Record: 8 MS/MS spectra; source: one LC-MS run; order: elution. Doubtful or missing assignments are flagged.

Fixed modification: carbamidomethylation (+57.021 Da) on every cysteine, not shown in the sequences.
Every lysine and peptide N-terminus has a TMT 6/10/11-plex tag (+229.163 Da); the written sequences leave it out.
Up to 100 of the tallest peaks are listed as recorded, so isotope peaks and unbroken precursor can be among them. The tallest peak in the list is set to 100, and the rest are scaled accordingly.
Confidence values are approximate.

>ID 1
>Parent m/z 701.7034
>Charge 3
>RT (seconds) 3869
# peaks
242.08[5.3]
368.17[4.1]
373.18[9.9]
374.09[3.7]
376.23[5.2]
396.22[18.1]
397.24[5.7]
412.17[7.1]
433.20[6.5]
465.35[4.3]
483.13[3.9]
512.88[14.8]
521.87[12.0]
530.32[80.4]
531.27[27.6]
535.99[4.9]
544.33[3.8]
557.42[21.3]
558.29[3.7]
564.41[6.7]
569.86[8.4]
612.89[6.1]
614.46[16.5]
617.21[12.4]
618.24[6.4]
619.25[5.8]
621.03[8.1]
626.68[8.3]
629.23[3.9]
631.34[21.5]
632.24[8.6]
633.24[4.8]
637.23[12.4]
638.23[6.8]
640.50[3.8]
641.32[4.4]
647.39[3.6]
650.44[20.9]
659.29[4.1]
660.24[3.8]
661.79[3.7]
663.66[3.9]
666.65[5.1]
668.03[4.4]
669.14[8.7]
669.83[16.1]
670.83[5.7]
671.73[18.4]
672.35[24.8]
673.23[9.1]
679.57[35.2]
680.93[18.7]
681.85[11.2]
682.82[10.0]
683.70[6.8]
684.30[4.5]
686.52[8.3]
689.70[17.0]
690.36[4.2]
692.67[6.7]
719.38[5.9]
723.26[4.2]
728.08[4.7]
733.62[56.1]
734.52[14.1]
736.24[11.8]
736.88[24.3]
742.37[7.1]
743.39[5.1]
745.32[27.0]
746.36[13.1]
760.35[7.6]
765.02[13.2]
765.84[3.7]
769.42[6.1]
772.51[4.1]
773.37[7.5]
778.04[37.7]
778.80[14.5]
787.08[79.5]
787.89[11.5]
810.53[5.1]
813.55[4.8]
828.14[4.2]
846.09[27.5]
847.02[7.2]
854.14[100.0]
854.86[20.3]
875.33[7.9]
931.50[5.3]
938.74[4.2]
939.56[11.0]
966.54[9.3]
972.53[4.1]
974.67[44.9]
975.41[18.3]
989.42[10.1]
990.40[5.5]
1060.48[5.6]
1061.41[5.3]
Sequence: SYHQPSLANDETPGK as its M+1 isotope (confident)
Peak assignments: 373.18 b4++ | 376.23 y1 | 433.20 y2 | 512.88 b7-H2O++ | 521.87 b7++ or y8-H2O++ | 530.32 y3 | 531.27 y3 iso1 | 557.42 b8++ | 614.46 b9++ | 617.21 b3 | 618.24 b3 iso1 | 631.34 y4 | 632.24 y4 iso1 | 671.73 b10++ | 679.57 y11++ | 736.24 b11++ | 742.37 y5-H2O | 745.32 b4 | 746.36 b4 iso1 | 760.35 y5 | 778.04 b12-H2O++ | 787.08 b12++ | 854.86 b14-H2O++ | 875.33 y6 | 989.42 y7 | 990.40 y7 iso1 | 1060.48 y8

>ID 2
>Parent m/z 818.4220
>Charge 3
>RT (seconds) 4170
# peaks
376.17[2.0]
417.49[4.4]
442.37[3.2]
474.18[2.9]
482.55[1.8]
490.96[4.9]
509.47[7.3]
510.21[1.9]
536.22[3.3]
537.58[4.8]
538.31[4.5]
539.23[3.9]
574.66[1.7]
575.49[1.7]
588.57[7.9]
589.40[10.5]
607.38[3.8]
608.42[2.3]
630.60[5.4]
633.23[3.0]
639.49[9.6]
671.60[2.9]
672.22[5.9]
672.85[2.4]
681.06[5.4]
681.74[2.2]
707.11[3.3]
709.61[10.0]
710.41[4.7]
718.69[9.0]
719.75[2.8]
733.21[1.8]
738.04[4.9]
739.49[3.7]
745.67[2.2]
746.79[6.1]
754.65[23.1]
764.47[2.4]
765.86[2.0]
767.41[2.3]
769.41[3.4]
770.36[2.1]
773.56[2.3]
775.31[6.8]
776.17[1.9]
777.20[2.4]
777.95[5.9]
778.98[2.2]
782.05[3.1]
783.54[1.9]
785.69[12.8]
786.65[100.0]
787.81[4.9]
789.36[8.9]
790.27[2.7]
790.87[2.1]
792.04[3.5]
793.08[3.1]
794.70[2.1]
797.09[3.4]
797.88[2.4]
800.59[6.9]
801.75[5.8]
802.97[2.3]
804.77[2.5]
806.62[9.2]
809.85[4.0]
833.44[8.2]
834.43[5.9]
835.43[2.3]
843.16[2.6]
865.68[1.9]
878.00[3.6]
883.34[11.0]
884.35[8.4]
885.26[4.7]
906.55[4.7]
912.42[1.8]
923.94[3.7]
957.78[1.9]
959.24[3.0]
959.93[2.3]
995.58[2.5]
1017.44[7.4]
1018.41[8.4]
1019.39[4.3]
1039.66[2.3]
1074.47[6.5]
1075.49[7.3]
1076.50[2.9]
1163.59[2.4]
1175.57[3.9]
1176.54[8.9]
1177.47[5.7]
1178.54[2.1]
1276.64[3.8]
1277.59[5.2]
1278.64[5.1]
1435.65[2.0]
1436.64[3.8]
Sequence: SHSLDNPPVTTGPSPEACK as its M+1 isotope (likely); else SHSLDN(deam)PPVTTGPSPEACK (unlikely)
The extra dalton could be deamidation or an isotope peak.
Peak assignments, taking the likeliest candidate: 376.17 y1 | 536.22 y2 | 607.38 y3 | 639.49 b10++ | 709.61 b12-H2O++ or b12-NH3++ | 718.69 b12++ | 769.41 b5 | 770.36 b5 iso1 | 785.69 y13++ | 833.44 y5 | 883.34 b6 | 1017.44 y7 | 1074.47 y8 | 1175.57 y9 | 1176.54 b9 | 1177.47 b9 iso1 | 1276.64 y10 | 1277.59 b10 | 1278.64 b10 iso1 | 1435.65 b12

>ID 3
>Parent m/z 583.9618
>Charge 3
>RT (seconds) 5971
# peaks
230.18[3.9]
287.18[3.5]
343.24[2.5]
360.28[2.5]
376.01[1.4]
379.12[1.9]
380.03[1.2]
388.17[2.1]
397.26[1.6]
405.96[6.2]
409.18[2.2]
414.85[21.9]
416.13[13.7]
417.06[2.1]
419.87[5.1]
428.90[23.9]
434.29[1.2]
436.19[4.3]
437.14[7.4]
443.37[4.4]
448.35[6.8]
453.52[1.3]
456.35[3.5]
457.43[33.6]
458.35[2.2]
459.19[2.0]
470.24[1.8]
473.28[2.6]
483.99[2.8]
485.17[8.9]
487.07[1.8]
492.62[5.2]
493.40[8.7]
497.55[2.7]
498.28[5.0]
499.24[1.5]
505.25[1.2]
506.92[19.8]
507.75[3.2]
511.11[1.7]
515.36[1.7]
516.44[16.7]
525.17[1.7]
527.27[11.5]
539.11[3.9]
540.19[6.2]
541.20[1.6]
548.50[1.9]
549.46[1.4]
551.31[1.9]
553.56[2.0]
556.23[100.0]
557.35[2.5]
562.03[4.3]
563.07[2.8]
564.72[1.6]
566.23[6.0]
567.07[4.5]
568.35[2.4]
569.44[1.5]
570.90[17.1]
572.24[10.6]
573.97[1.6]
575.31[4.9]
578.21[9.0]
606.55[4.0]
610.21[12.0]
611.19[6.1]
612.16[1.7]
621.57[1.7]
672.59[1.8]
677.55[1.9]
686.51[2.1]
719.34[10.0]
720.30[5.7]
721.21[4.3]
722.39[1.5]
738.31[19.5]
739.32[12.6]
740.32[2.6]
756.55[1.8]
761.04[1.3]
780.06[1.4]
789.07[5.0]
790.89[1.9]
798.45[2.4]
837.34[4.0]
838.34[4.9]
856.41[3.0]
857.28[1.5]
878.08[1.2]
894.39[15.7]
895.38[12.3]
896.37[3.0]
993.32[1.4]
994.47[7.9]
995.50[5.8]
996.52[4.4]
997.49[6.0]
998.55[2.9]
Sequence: LW(kyn)ADHGVQACFGR (likely)
Peak assignments: 343.24 b1 | 428.90 b5++ | 457.43 b6++ | 506.92 b7++ | 516.44 y9++ | 539.11 y4 | 570.90 b8++ | 578.21 p-H2O+++ | 610.21 y5 | 611.19 y5 iso1 | 719.34 b4 | 720.30 b4 iso1 | 738.31 y6 | 837.34 y7 | 856.41 b5 | 857.28 b5 iso1 | 894.39 y8

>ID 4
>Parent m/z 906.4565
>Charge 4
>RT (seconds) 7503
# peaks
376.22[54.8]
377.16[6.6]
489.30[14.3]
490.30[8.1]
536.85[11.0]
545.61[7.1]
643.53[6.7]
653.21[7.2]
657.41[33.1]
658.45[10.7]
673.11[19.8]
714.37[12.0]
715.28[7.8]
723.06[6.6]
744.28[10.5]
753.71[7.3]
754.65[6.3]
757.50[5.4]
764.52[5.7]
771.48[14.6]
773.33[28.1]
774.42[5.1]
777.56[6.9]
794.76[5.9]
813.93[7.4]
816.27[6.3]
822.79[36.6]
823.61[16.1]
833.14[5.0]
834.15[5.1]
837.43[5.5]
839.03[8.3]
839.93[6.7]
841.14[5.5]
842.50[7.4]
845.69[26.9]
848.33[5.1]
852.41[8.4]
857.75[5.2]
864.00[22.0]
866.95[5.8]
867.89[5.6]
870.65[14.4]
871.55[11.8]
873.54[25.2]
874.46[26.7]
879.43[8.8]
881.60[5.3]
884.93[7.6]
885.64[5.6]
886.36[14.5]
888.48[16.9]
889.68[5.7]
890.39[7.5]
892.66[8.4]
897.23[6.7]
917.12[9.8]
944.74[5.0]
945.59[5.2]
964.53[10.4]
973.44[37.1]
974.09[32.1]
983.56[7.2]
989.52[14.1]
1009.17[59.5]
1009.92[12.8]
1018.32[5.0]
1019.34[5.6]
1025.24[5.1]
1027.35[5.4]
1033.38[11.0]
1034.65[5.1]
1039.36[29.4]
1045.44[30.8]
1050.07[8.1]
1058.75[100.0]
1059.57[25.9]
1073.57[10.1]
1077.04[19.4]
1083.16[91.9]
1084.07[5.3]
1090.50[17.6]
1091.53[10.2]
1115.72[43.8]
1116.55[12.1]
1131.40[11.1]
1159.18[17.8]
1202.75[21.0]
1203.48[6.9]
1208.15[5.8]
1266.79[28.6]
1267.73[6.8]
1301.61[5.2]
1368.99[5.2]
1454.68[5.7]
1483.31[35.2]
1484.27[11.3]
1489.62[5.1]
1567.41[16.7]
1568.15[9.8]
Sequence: DGENVGRDPSTSTVTSLAVNSSQGM(ox)DGGPAIK as its M+1 isotope (confident)
Peak assignments: 376.22 y1 | 377.16 y1 iso1 | 489.30 y2 | 536.85 b8++ | 657.41 y4 | 658.45 y4 iso1 | 714.37 y5 | 744.28 b5 | 771.48 y6 | 773.33 b13++ or a6 | 822.79 b14++ | 839.03 y15++ | 873.54 b15++ | 886.36 y7 | 917.12 b16++ | 964.53 b17-H2O++ | 973.44 b17++ | 989.52 y18++ | 1009.17 b18++ | 1033.38 y8 | 1039.36 y19++ | 1058.75 b19++ | 1073.57 y9-NH3 | 1090.50 y9 | 1091.53 y9 iso1 | 1115.72 b20++ | 1159.18 b21++ | 1202.75 b22++ | 1266.79 b23++ or y24-H2O++ | 1454.68 b27++ | 1483.31 b28++ | 1567.41 b30++

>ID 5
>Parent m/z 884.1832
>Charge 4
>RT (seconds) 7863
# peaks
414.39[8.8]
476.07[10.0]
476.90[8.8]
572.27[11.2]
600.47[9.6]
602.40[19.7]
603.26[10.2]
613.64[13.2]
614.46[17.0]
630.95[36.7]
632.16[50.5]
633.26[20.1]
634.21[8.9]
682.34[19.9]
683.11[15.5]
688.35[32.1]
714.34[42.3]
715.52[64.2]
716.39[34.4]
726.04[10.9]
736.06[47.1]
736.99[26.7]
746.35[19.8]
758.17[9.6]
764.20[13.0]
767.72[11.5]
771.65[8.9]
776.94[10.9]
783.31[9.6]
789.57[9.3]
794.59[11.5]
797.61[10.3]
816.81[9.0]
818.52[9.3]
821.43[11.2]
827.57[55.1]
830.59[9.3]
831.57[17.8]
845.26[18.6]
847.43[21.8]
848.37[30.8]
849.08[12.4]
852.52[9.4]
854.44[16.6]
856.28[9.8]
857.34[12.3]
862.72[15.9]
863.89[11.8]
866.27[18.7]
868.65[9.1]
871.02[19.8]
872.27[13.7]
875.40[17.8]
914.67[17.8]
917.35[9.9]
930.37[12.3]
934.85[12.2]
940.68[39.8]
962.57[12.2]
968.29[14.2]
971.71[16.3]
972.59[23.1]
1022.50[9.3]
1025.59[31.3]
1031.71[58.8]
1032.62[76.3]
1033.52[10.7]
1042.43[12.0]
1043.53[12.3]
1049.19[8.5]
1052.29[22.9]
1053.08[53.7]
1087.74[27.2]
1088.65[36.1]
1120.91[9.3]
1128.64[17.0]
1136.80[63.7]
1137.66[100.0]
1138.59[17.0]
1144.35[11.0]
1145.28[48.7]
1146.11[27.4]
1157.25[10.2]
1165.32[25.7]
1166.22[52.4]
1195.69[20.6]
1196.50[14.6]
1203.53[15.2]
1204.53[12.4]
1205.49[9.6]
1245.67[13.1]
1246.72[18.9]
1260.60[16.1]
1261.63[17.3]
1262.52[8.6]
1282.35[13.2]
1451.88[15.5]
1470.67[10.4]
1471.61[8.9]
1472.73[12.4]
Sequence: LPCNPCATTNACDKPIGPCVTNPCVTR as its M+2 isotope (confident)
Peak assignments: 572.27 a3 or b8++ | 600.47 b3 | 630.95 y11++ | 632.16 y5 | 633.26 y5 iso1 | 714.34 b4 | 715.52 b11++ | 736.06 y13++ | 746.35 y6 | 847.43 y7 | 914.67 y14++ | 1031.71 b14++ or y25+++ | 1042.43 b7 | 1052.29 y16++ | 1087.74 y17++ | 1136.80 b16++ | 1165.32 b17++ | 1203.53 y10 | 1204.53 y10 iso1 | 1245.67 y20++ | 1260.60 y11 | 1470.67 y13 | 1471.61 y13 iso1

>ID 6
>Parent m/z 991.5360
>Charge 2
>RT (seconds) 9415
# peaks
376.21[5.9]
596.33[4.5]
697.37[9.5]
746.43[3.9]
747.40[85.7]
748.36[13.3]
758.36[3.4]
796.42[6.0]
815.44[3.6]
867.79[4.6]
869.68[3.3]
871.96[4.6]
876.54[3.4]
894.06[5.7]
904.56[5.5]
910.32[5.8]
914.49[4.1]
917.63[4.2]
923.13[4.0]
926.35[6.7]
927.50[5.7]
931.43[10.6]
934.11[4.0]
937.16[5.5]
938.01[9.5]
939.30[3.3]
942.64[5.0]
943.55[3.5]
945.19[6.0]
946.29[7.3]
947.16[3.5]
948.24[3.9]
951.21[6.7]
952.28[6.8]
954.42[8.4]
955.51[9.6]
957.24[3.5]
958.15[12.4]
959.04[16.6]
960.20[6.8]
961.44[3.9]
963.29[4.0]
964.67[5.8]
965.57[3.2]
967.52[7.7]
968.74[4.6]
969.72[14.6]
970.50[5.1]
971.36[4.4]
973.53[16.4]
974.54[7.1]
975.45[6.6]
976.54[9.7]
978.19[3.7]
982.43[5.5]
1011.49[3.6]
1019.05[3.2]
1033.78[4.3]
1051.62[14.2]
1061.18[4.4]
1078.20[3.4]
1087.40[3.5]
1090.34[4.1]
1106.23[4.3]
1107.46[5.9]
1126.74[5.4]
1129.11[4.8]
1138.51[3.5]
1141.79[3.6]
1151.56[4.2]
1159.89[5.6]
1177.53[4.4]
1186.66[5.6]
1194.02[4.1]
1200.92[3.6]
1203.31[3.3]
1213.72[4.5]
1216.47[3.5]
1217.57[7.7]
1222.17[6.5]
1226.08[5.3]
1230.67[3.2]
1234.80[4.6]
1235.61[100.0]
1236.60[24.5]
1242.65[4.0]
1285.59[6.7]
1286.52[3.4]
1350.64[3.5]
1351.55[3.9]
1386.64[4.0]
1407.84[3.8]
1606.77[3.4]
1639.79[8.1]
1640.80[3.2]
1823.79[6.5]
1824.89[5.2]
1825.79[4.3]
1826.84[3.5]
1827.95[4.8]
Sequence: LSW(ox)DPSPSAVTGYK (likely)
Peak assignments: 376.21 y1 | 596.33 y3 | 697.37 y4 | 747.40 b4 | 748.36 b4 iso1 | 796.42 y5 | 931.43 b6 | 954.42 y7 | 1051.62 y8 | 1138.51 y9 | 1186.66 b9 | 1217.57 y10-H2O | 1235.61 y10 | 1236.60 y10 iso1 | 1285.59 b10 | 1286.52 b10 iso1 | 1350.64 y11 | 1386.64 b11 | 1606.77 b13 | 1639.79 y13 | 1640.80 y13 iso1

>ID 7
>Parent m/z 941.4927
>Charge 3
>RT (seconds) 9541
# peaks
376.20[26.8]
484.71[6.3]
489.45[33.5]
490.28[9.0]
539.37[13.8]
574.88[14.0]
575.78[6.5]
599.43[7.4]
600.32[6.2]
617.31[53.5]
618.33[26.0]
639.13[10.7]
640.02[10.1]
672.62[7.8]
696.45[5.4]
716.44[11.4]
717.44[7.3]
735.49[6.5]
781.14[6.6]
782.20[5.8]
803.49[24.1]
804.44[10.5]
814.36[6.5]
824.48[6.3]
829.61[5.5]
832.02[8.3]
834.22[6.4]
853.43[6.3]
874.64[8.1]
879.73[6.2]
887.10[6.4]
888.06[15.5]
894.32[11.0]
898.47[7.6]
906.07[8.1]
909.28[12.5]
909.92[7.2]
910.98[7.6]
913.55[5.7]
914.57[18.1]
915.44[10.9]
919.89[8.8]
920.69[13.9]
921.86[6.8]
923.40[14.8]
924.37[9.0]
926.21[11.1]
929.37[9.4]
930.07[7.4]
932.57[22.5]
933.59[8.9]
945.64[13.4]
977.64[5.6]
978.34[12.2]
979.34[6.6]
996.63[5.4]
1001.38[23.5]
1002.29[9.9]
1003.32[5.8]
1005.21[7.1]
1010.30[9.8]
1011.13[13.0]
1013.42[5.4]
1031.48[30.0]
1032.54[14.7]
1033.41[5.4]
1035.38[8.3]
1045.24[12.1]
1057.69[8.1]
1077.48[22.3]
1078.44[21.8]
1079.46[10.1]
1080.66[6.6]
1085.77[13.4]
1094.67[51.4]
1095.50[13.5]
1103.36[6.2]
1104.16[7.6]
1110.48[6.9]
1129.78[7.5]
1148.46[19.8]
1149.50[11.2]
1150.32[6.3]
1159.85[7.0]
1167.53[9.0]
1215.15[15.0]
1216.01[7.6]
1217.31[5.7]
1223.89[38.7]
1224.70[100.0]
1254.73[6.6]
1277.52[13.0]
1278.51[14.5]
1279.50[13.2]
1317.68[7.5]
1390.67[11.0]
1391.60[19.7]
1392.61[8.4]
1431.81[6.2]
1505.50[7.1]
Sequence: M(ox)ESADQAVAELNGTQVESVQLK as its M+1 isotope (probable)
Peak assignments: 376.20 y1 | 489.45 y2 | 490.28 y2 iso1 | 599.43 y3-H2O | 617.31 y3 | 618.33 y3 iso1 | 716.44 y4 | 803.49 y5 | 804.44 y5 iso1 | 832.02 b14++ | 932.57 y6 | 933.59 y6 iso1 | 945.64 b16++ | 978.34 b7 | 979.34 b7 iso1 | 1031.48 y7 | 1032.54 y7 iso1 | 1077.48 b8 | 1148.46 b9 | 1149.50 b9 iso1 | 1167.53 b20++ | 1223.89 b21++ | 1277.52 b10 | 1317.68 y10 | 1390.67 b11 | 1431.81 y11

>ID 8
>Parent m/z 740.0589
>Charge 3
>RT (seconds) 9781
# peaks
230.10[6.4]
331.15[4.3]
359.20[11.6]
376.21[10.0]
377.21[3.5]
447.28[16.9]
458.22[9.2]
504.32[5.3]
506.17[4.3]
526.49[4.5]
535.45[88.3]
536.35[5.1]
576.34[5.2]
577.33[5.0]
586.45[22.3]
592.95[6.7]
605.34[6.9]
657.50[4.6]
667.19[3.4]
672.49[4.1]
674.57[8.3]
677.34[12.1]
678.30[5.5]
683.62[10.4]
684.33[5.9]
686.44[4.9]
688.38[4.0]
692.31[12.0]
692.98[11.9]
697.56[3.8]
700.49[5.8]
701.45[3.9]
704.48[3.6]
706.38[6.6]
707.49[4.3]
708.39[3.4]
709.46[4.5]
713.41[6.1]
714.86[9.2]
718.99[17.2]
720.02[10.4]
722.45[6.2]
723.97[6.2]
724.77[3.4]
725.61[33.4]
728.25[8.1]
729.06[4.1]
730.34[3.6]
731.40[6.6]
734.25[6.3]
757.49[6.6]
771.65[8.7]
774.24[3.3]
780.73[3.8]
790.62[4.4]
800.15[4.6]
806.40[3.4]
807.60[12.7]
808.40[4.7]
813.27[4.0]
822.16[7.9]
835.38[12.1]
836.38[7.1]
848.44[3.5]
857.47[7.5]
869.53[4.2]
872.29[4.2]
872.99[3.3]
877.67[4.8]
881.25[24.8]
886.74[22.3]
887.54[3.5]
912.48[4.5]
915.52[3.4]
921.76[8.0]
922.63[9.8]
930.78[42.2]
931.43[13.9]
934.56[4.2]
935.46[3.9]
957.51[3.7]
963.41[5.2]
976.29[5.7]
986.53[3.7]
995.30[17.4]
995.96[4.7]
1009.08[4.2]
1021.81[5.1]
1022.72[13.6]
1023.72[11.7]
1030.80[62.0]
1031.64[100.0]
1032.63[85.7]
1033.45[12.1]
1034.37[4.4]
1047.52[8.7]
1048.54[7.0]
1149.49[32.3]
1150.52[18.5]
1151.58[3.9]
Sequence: EVFTEQADLSGITEAK, carrying a sodium ion in place of a proton (+21.982 Da) at an undetermined site (probable)
Peak assignments: 331.15 a1 | 359.20 b1 | 376.21 y1 | 377.21 y1 iso1 | 447.28 y2 | 458.22 b2 | 576.34 y3 | 586.45 b8++ | 592.95 y9++ | 605.34 b3 | 677.34 y4 | 678.30 y4 iso1 | 688.38 b4-H2O | 692.31 y11++ | 706.38 b4 | 714.86 b11++ | 771.65 b12++ | 807.60 y13++ | 835.38 b5 | 836.38 b5 iso1 | 881.25 y14++ | 886.74 b14++ | 930.78 y15++ | 934.56 y7 | 963.41 b6 | 1047.52 y8 | 1048.54 y8 iso1

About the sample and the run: The sample under study is from Mus musculus. Digestion was done with trypsin. The spectra come from Orbitrap Fusion Lumos, and fragmentation was by CID. The fragment scans are low resolution (about ±0.5 m/z).